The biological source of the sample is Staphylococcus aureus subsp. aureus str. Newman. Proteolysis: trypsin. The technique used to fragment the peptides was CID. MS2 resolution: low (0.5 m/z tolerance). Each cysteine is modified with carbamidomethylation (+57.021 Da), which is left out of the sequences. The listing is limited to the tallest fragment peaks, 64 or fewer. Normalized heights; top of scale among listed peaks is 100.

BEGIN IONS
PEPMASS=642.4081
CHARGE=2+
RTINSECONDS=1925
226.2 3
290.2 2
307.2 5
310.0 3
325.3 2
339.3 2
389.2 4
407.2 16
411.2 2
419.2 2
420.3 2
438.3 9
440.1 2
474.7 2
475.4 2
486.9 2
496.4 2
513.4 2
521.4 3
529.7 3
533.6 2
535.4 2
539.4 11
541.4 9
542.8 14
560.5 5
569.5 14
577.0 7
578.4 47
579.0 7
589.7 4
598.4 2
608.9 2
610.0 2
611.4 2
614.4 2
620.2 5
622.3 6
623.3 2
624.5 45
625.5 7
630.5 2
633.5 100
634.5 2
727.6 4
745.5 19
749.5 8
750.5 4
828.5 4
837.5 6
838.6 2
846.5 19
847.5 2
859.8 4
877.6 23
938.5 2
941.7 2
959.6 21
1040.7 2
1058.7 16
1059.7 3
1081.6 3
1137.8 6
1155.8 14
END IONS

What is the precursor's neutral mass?
Take the m/z, subtract 1.00728, multiply what remains by 2, and you get 1282.802 Da.

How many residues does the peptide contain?
The peptide is 11 residues long.

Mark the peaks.
y3 +PYK	407.2
y4 +K	535.4
y6 +PI	745.5
y7 +T	846.5
y8 +I	959.6
y9 +V	1058.7
y10 +P	1155.8
y10++	578.4
b2 +KP	226.2
b3 +V	325.3
b4 +I	438.3
b5 +T	539.4
b7 +PI	749.5
b8 +K	877.6
y3-H2O	389.2
y7-H2O	828.5
y8-H2O	941.7
y9-H2O	1040.7
b3-H2O	307.2
b4-H2O	420.3
b5-H2O	521.4
b10++ or y10-H2O++	569.5
parent-H2O++	633.5
b7 M+1	750.5
y7 M+1	847.5
y9 M+1	1059.7

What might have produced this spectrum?
KPVITPIKPYK (0.99)

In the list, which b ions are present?
b2, b3, b4, b5, b7 and b8.

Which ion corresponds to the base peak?
Ion: parent-H2O++. m/z: 633.5. Corresponds to the whole peptide after loss of water.

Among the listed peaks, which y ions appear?
y3, y4, y6, y7, y8, y9 and y10.

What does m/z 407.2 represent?
The annotation at m/z 407.2 is y3, which stands for the last 3 residues (PYK), charge 1+.